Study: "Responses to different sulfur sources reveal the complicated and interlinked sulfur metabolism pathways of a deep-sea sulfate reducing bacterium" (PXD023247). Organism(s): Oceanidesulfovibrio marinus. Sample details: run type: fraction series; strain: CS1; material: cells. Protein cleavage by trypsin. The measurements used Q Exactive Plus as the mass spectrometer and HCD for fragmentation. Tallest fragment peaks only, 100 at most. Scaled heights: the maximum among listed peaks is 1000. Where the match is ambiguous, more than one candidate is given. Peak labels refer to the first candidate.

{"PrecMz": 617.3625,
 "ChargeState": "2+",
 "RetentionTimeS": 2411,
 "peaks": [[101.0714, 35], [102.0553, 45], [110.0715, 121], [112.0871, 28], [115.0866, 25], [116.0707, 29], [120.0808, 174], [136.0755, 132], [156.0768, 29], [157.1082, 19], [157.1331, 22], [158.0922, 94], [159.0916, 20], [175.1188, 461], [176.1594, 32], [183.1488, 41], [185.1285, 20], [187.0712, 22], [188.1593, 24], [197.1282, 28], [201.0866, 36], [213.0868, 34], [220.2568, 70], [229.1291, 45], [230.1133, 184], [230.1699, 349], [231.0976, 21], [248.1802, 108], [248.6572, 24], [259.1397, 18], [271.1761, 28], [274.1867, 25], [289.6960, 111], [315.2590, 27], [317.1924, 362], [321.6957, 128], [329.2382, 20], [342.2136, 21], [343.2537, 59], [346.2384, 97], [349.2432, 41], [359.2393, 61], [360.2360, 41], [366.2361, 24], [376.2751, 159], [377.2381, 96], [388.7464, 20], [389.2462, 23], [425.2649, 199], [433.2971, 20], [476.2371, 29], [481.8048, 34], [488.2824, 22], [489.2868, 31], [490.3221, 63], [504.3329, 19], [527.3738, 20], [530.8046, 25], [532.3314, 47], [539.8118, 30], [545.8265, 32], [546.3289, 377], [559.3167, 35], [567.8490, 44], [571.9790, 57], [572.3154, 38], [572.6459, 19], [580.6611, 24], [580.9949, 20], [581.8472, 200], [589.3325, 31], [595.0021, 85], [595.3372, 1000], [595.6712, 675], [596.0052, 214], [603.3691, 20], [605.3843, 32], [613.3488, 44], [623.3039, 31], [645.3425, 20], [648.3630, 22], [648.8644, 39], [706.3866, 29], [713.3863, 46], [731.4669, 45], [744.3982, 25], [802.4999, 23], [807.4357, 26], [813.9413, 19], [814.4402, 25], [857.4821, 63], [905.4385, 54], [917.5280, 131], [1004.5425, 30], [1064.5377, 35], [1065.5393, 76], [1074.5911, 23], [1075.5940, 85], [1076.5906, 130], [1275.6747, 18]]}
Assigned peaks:
101.0714: imm Q
112.0871: imm R-NH3
120.0808: imm F
157.1082: y1-H2O
158.0922: y1-NH3
175.1188: y1
229.1291: y2-NH3
230.1699: tag ion
317.1924: y3
349.2432: a1
377.2381: b1
490.3221: b2
731.4669: b4
744.3982: y7
802.4999: b5
857.4821: y8
917.5280: b6
Candidate peptides: {"(tmt)-FLQIADAAR": 0.99}
Molecular formula: C53[13C]4H93N14[15N]O15
Precursor error: +2.0 ppm
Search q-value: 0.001
Neutral mass: 1232.710 Da
Cleavage: one end was not made by the enzyme